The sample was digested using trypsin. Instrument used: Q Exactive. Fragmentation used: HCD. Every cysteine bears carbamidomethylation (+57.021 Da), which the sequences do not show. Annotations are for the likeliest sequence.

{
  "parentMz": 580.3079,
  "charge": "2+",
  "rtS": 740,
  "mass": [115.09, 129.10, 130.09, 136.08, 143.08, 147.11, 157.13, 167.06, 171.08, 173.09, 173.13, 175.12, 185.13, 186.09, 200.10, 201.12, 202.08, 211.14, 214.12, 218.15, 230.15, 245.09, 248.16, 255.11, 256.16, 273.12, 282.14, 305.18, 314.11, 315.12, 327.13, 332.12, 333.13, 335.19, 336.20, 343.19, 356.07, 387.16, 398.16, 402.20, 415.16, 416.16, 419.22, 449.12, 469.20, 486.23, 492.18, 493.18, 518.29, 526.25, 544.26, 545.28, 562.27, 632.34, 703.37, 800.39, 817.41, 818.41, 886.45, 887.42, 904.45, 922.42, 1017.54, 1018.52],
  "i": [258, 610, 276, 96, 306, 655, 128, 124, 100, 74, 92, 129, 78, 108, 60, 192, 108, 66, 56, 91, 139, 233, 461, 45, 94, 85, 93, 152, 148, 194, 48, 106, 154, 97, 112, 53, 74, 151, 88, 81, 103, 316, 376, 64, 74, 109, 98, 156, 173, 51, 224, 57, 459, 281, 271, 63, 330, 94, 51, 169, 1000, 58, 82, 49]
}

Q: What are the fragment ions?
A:
- 115.09: a2
- 129.10: y1-H2O
- 130.09: y1-NH3
- 143.08: b2
- 147.11: y1
- 157.13: AI-CO internal
- 185.13: AI internal
- 186.09: NA internal
- 201.12: y2-NH3
- 202.08: SN internal
- 214.12: NV internal
- 218.15: y2
- 255.11: SNA-H2O internal
- 256.16: b3
- 273.12: SNA internal
- 305.18: y3
- 343.19: b4
- 387.16: SNAN internal
- 402.20: y4-NH3
- 419.22: y4
- 518.29: y5
- 632.34: y6
- 703.37: y7
- 800.39: y8-NH3
- 817.41: y8
- 887.42: y9-NH3
- 904.45: y9

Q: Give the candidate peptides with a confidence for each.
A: AAISNANVNSAK
Estimated probability: 0.99

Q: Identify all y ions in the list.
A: y1, y2, y3, y4, y5, y6, y7, y8 and y9.

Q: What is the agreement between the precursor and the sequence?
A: theoretical_mz=580.3069; error=+1.7 ppm.

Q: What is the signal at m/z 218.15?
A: The signal at m/z 218.15 is annotated y2: the last 2 residues (AK), charge 1+.